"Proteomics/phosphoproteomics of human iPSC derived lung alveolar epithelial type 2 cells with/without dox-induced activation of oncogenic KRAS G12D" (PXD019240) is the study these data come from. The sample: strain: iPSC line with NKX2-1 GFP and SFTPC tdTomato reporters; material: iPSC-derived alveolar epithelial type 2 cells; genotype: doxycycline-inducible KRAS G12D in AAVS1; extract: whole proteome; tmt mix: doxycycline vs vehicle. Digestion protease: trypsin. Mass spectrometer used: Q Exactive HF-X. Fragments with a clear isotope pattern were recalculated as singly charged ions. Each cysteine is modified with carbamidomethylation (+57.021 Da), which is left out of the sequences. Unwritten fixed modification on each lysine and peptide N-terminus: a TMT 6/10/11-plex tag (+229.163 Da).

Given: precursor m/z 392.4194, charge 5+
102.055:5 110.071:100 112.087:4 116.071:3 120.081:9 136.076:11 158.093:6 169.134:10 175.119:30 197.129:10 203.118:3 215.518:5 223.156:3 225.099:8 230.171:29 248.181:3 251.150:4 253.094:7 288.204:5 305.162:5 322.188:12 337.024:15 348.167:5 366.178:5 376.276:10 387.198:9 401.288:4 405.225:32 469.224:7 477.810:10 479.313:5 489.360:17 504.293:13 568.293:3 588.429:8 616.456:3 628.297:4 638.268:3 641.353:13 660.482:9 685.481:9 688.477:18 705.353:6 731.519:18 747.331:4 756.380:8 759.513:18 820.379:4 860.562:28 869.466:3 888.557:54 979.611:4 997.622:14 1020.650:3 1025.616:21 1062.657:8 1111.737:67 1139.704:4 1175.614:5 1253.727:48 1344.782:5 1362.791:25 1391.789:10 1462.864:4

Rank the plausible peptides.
{"TKAEHLDHVM(ox)FR": "99%"}

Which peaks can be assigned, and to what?
102.055 -> E immonium; 110.071 -> H immonium; 112.087 -> R-NH3 immonium; 120.081 -> F immonium; 158.093 -> y1-NH3+; 175.119 -> y1+; 223.156 -> int. HL-CO; 225.099 -> int. DH-CO; 230.171 -> whole tag; 251.150 -> int. HL; 253.094 -> int. DH; 305.162 -> y2-NH3+; 322.188 -> y2+; 366.178 -> int. HLD; 405.225 -> y3-CH4SO+; 469.224 -> y3+; 504.293 -> y4-CH4SO+; 568.293 -> y4+; 641.353 -> y5-CH4SO+; 660.482 -> a2+; 688.477 -> b2+; 705.353 -> y5+; 731.519 -> a3+; 756.380 -> y6-CH4SO+; 759.513 -> b3+; 820.379 -> y6+; 860.562 -> a4+; 869.466 -> y7-CH4SO+; 888.557 -> b4+; 997.622 -> a5+; 1025.616 -> b5+; 1253.727 -> b7+

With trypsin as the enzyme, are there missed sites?
No cut occurred after K2, so the count is 1.

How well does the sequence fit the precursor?
Computed m/z 392.4195, giving -0.2 ppm error.

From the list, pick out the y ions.
y1, y2, y3, y4, y5 and y6.

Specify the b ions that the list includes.
b2, b3, b4, b5 and b7.